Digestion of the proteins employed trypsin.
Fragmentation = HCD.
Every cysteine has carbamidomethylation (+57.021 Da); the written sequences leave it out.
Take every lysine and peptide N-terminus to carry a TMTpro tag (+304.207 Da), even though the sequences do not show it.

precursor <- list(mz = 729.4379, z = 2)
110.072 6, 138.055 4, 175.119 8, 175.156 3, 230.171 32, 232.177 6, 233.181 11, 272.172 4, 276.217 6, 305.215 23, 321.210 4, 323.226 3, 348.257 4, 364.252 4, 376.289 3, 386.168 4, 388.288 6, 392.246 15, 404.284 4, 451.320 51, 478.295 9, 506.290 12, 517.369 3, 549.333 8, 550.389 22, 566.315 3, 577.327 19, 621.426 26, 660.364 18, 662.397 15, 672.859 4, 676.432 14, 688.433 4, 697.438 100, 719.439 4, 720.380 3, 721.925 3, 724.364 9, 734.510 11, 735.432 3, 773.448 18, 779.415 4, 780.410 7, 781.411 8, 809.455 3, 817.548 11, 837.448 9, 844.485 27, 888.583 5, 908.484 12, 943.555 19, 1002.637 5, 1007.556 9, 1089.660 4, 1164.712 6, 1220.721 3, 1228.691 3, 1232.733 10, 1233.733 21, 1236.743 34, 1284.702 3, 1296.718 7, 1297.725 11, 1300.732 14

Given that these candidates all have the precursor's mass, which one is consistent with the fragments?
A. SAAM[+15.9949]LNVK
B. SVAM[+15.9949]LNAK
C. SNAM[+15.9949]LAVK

C, that is, SNAM[+15.9949]LAVK. Matches (b and y ions) = 5 for A, 3 for B and 11 for C.

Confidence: confident, 99%
Fragment annotation: 697.44 = precursor-64^2, 451.32 = y1, 844.49 = b6-64, 621.43 = y3, 305.22 = tag ion, 550.39 = y2, 943.56 = b7-64, 577.33 = b3, 660.36 = b4-64, 773.45 = b5-64, 392.25 = b1, 908.48 = b6, 506.29 = b2, 734.51 = y4, 817.55 = y5-64, 724.36 = b4, 478.30 = a2, 1007.56 = b7, 837.45 = b5, 549.33 = a3, 888.58 = y6-64, 364.25 = a1, 809.46 = a5